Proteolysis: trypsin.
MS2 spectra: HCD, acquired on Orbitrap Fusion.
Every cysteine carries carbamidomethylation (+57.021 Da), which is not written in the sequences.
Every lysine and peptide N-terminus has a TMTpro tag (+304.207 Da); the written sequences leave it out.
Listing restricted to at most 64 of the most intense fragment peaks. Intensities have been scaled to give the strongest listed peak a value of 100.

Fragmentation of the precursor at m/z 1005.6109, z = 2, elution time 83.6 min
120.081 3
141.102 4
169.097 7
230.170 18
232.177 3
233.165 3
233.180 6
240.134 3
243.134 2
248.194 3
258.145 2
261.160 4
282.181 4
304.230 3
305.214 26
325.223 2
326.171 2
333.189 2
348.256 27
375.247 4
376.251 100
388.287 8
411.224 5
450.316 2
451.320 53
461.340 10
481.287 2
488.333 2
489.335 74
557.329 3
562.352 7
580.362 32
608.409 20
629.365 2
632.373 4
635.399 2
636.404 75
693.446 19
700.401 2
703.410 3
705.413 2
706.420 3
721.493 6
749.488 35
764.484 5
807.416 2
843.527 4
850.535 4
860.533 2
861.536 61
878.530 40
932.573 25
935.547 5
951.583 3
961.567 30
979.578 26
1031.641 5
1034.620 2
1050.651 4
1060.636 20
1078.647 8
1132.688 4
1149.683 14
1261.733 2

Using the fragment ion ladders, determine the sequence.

Precursor at m/z 1005.6109 and 2+, hence neutral mass 2009.207 Da.

y series (read from the C-terminus; start 19.018, water plus a proton):
y1 451.320: +432.302 = K(+304.21)
y2 580.362: +129.042 = E
y3 693.446: +113.084 = L/I
y4 764.484: +71.038 = A
y5 861.536: +97.052 = P
y6 932.573: +71.037 = A
y7 1031.641: +99.068 = V
y8 1132.688: +101.047 = T
y9 1261.733: +129.045 = E
Spacing between the final y ion and MH+: 748.48 = a gap that this step does not resolve

b-ion ladder, read starting at the N-terminus, from a single proton (1.007):
b1 376.251: +375.244 = A with the terminal +304.21
b2 489.335: +113.084 = L/I
b3 636.404: +147.069 = F
b4 749.488: +113.084 = L/I
b5 878.530: +129.042 = E
b6 979.578: +101.048 = T
b7 1078.647: +99.069 = V
b8 1149.683: +71.036 = A

The spectrum matches ALFLETVAPAIEK, whose calculated mass is 2009.206 Da. These steps cannot tell L from I.

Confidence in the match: 99%
Matched peaks: Imm-F at 120.081 | internal AP-CO at 141.102 | internal AP at 169.097 | internal LF-CO at 233.165 | internal APA at 240.134 | internal LE at 243.134 | internal LF at 261.160 | internal PAI at 282.181 | tag ion at 305.214 | a1 at 348.256 | b1 at 376.251 | internal PAIE at 411.224 | y1 at 451.320 | a2 at 461.340 | b2 at 489.335 | y2-H2O at 562.352 | y2 at 580.362 | a3 at 608.409 | b3 at 636.404 | y3 at 693.446 | a4 at 721.493 | b4 at 749.488 | y4 at 764.484 | y5-H2O at 843.527 | a5 at 850.535 | y5 at 861.536 | b5 at 878.530 | y6 at 932.573 | a6 at 951.583 | b6-H2O at 961.567 | b6 at 979.578 | y7 at 1031.641 | a7 at 1050.651 | b7-H2O at 1060.636 | b7 at 1078.647 | y8 at 1132.688 | b8 at 1149.683 | y9 at 1261.733